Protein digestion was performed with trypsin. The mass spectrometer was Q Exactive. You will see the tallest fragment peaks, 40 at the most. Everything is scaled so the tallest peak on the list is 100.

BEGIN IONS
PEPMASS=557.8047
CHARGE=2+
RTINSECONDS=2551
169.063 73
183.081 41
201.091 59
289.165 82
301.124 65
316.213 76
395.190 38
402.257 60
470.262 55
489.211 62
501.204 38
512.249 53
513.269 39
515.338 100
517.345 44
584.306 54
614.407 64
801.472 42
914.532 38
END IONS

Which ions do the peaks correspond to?
m/z 289.165: y3 +GGR
m/z 402.257: y4 +I
m/z 515.338: y5 +I
m/z 614.407: y6 +V
m/z 914.532: y9 +NAD
m/z 201.091: b2 +AE
m/z 501.204: b5 +NAD
m/z 513.269: y10-H2O++
m/z 183.081: b2-H2O
m/z 301.124: internal NAD

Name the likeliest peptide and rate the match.
AENADVIIGGR [very strong, 99%]

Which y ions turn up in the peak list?
y3, y4, y5, y6 and y9.

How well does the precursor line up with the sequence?
Calculated m/z 557.7962 implies an error of +15.2 ppm.